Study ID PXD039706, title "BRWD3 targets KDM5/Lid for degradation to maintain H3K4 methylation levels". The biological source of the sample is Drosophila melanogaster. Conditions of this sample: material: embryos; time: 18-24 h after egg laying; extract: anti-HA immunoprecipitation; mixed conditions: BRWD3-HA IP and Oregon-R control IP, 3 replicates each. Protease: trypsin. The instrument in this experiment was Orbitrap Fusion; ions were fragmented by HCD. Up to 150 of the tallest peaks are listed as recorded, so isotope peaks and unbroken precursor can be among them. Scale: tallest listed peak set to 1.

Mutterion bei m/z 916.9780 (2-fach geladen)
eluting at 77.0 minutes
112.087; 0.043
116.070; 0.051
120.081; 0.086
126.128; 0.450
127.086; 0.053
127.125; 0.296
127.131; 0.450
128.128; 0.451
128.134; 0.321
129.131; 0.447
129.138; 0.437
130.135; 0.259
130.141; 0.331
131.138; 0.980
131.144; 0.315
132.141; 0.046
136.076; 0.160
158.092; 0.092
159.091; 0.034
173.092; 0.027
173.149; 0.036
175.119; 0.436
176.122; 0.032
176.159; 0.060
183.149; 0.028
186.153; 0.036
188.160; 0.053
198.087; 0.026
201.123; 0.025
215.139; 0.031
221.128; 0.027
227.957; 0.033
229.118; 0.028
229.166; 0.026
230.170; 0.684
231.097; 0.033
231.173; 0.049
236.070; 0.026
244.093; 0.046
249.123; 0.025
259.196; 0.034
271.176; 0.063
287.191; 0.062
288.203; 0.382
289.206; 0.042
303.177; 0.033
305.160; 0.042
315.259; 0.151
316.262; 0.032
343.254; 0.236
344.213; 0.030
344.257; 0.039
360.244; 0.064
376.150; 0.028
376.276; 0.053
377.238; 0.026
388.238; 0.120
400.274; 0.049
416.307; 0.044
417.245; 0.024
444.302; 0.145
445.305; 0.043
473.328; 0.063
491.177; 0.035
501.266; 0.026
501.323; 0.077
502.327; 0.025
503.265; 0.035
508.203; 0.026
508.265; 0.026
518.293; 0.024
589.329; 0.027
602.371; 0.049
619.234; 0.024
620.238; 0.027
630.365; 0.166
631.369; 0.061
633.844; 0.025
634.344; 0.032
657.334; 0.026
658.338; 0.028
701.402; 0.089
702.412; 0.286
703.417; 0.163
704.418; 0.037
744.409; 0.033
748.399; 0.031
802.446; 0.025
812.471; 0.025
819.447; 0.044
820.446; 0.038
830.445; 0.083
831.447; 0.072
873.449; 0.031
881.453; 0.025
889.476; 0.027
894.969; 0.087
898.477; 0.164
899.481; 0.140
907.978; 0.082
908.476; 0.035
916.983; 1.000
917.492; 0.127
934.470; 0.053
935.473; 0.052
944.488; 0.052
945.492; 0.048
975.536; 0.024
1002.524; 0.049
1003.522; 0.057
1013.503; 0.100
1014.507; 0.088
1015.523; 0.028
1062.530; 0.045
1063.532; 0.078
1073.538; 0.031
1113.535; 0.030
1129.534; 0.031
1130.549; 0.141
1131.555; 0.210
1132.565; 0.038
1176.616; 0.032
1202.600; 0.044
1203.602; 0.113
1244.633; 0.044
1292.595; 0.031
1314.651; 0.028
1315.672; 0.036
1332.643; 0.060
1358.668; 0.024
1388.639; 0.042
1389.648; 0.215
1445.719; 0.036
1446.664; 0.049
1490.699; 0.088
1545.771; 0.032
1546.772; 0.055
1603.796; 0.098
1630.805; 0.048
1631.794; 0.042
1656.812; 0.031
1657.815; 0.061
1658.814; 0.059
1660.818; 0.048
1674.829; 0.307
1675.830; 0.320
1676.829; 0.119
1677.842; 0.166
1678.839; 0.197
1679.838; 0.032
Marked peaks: immonium R-NH3 at 112.087, tag reporter at 126.128, tag reporter at 127.125, tag reporter at 127.131, tag reporter at 128.128, tag reporter at 128.134, tag reporter at 129.131, tag reporter at 129.138, tag reporter at 130.135, tag reporter at 130.141, tag reporter at 131.138, tag reporter at 131.144, tag reporter iso1 at 132.141, y1-NH3 at 158.092, y1 at 175.119, y1 iso1 at 176.122, intact tag at 230.170, intact tag iso1 at 231.173, a1 at 259.196, y2-NH3 at 271.176, b1 at 287.191, y2 at 288.203, y2 iso1 at 289.206, a2 at 360.244, b2 at 388.238, y3 at 417.245, a3 at 473.328, y4-NH3 at 501.266, b3 at 501.323, b3 iso1 at 502.327, y4 at 518.293, y5 at 589.329, a4 at 602.371, b4 at 630.365, b4 iso1 at 631.369, b5 at 701.402, y6 at 702.412, y6 iso1 at 703.417, y6 iso2 at 704.418, a6 at 802.446, b6 at 830.445, b6 iso1 at 831.447, b7 at 944.488, b7 iso1 at 945.492, y9 at 1002.524, y9 iso1 at 1003.522, b8 at 1015.523, b9 at 1130.549, y10 at 1131.555, y10 iso1 at 1132.565, y11 at 1202.600, y11 iso1 at 1203.602, y14 at 1545.771, y14 iso1 at 1546.772
Rank 1: [TMT6plex]-GTLEAENADLATELR picked at isotope +1 (90%)
Calculated mass: 1830.9526 Da
Intensity explained: 57%